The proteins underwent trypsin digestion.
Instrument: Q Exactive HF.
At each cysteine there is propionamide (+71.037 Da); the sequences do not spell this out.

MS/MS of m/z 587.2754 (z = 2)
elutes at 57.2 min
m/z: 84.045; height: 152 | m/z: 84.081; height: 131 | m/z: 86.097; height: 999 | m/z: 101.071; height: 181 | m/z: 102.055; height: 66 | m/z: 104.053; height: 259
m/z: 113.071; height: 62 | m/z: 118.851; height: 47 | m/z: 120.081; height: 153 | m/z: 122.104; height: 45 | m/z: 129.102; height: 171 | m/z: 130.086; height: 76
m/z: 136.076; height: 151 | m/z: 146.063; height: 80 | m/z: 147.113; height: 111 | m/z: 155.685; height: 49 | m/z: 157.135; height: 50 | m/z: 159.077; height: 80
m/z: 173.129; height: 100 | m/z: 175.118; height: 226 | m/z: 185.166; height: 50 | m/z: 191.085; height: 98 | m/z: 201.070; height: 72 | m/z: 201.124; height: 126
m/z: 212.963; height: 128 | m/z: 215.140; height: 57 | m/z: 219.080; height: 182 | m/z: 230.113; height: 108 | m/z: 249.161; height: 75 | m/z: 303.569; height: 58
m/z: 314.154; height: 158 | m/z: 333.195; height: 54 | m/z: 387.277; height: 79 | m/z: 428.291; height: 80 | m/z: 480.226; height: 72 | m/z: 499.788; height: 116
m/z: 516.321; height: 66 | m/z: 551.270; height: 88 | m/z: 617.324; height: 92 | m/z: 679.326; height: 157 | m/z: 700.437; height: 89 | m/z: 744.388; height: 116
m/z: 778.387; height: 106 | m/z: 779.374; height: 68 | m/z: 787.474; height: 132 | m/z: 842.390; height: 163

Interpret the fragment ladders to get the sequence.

Precursor m/z 587.2754 at 2+ works out to 1172.536 Da neutral mass.

y ions in order from the C-terminus, measured from water plus a proton (19.018):
y1 147.113: +128.095 = K
y2 333.195: +186.082 = W
y3 480.226: +147.031 = M(+15.99)
y4 551.270: +71.044 = A
y5 679.326: +128.056 = Q
y6 842.390: +163.064 = Y
MH+ exceeds the last y ion by 331.15, corresponding to an open gap

What the steps support is <gap 331.15>YQAM[+15.9949]WK; they leave the rest open.

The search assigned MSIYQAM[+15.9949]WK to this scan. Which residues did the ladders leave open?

- MSI: calculated 331.157, observed 331.15
The whole peptide comes to 1172.536 Da, against 1172.536 measured.

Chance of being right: 99%
Explained peaks: Q-17 immonium at 84.045, K-17 immonium at 84.081, L/I immonium at 86.097, Q immonium at 101.071, M immonium at 104.053, y(1)-18 at 129.102, y(1)-17 at 130.086, Y immonium at 136.076, y(1) at 147.113, int SI-28 at 173.129, a(2) at 191.085, b(2)-18 at 201.070, int SI at 201.124, b(2) at 219.080, b(3)-18 at 314.154, y(2) at 333.195, y(3) at 480.226, y(4) at 551.270, y(5) at 679.326, y(6)-64 at 778.387, y(6) at 842.390